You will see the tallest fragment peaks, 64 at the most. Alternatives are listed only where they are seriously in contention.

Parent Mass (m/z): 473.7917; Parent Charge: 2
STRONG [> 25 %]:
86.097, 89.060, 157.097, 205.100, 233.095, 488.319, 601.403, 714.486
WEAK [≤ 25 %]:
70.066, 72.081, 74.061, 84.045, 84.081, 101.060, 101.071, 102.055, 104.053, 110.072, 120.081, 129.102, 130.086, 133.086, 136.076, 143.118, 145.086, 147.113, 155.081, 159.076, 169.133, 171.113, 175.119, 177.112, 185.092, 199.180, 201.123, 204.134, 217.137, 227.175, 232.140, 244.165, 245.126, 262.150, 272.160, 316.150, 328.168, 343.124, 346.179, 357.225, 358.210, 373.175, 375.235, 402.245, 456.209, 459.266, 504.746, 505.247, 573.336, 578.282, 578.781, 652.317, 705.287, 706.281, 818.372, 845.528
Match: TMLLLSLR [likely, 70%]
Marked peaks: 74.061: a1; 86.097: L/I immonium; 104.053: M immonium; 175.119: y1; 199.180: LL-CO internal; 201.123: LS internal; 205.100: a2; 227.175: LL internal; 233.095: b2; 328.168: b3-H2O; 346.179: b3; 357.225: y3-H2O; 358.210: y3-NH3; 375.235: y3; 459.266: b4; 488.319: y4; 601.403: y5; 714.486: y6; 845.528: y7

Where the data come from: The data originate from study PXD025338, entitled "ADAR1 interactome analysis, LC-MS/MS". Sample origin: Homo sapiens. Experimental condition: strain: HEK-293T; material: cells. The peptides come from proteins digested with trypsin. Note that the data were acquired on Q Exactive with HCD fragmentation.